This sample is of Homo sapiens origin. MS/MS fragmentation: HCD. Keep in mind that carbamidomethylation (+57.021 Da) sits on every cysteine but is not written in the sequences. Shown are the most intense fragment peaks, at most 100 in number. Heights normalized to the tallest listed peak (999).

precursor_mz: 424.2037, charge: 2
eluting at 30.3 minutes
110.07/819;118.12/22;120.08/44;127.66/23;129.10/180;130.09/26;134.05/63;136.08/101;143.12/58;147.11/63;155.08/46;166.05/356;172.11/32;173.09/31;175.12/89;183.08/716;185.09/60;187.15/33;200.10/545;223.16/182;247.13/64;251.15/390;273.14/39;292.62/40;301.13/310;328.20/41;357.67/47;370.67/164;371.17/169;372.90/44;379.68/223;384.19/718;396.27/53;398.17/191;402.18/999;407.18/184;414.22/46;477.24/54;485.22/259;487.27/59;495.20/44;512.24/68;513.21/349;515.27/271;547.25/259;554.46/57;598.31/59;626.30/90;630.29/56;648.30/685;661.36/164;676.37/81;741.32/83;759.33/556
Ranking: {"AQTYHLD": 0.98}
Modifications: none
Calculated mass: 846.3872 Da
Intensity explained: 68%
From protein: Intraflagellar transport protein 57 homolog (IFT57, Q9NWB7)
Protein positions: 213-219
Species: Homo sapiens
Residues whose order the peaks leave open: A1-Q2
Peak labels: imm H 110.07, y1 134.05, imm Y 136.08, a2 172.11, b2-NH3 183.08, b2 200.10, int HL-CO 223.16, y2 247.13, int HL 251.15, int YH-CO 273.14, int YH 301.13, y6-H2O^2 379.68, y3 384.19, int TYH 402.18, int TYHL 515.27, y4 547.25, y5-H2O 630.29, y5 648.30, y6-NH3 759.33